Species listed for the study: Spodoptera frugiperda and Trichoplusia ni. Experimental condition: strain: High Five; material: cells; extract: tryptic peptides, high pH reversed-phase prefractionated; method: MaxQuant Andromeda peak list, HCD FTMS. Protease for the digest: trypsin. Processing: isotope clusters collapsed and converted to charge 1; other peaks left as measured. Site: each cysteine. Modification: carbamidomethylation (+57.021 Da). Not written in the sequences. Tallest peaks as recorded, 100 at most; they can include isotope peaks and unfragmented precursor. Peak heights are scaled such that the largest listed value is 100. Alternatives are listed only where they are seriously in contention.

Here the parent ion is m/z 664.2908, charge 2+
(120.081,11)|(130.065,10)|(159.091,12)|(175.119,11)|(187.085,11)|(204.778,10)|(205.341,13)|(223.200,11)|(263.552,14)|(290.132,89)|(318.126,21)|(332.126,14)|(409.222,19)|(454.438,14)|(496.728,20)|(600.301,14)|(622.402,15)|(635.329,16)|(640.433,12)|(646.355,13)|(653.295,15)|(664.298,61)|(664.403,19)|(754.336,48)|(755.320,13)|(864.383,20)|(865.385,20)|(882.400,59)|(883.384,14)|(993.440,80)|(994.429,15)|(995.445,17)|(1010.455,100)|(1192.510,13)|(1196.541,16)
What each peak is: 1010.455: y8+, 290.132: a2+, 993.440: y8-NH3+, 882.400: y7+, 754.336: y6+, 318.126: b2+, 865.385: y7-NH3+, 496.728: y8-H2O++, 864.383: y7-H2O+, 409.222: y3+, 1196.541: y9+, 653.295: y5+, 159.091: Imm-W, 175.119: y1+, 120.081: Imm-F
Plausible peptides:
- MWQQTEDFSR, secure
PTMs: none
Elemental formula: C57H82N16O19S
Calculated monoisotopic mass: 1326.5663 Da
Precursor mass error: +0.6 ppm
Matched intensity: 63%
Bonds covered: 7 of 9
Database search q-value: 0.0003
Precursor neutral mass: 1326.567 Da
Residues the ladder does not order: E6-D7, F8-S9